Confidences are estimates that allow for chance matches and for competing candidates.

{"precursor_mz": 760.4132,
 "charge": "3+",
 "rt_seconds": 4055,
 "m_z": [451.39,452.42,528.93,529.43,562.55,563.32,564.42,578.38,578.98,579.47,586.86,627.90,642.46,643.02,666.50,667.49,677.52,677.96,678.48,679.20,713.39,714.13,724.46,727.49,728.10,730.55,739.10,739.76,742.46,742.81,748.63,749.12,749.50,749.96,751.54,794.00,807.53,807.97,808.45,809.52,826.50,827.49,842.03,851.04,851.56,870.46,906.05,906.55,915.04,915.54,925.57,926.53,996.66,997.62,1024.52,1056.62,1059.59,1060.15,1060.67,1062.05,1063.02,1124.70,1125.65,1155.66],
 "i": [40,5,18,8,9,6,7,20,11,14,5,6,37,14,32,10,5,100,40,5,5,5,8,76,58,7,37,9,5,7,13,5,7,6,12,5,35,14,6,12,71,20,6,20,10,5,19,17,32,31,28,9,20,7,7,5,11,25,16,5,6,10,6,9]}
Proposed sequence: [TMTpro]-VHESLADVQAVC[Carbamidomethyl]SQK[TMTpro]
Certainty: 0.99
Molecular formula: C85[13C]14H165N23[15N]4O31S | Precursor mass error: -2.6 ppm | Bond coverage: 8 of 14 | Neutral mass: 2278.218 Da | Peptide ends: one end was not made by the enzyme
Identified fragments: [(451.39, "y1"), (452.42, "y1 iso1"), (528.93, "b7++"), (578.38, "b8++"), (579.47, "y2"), (642.46, "a3 or b9++"), (666.50, "y3"), (667.49, "y3 iso1"), (677.96, "b10++"), (727.49, "b11++"), (807.53, "b12++"), (809.52, "y4-NH3"), (826.50, "y4"), (827.49, "y4 iso1"), (842.03, "b13-H2O++"), (851.04, "b13++"), (906.05, "b14-H2O++"), (915.04, "b14++"), (925.57, "y5"), (926.53, "y5 iso1"), (996.66, "y6"), (997.62, "y6 iso1"), (1056.62, "b7"), (1124.70, "y7"), (1125.65, "y7 iso1"), (1155.66, "b8")]

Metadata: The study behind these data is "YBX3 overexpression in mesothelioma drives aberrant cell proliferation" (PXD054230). The origin of the sample is Homo sapiens. Conditions of this sample: material: cultured cells; extract: OOPS interface (RNA-bound proteins); mixed conditions: mesothelioma patient-derived cell lines 7T, 8T, 13T and healthy primary control cells. Digestion protease: trypsin. Precursors were fragmented using CID; instrument: Orbitrap Fusion Lumos. Expect fragment mass errors of up to 0.5 m/z.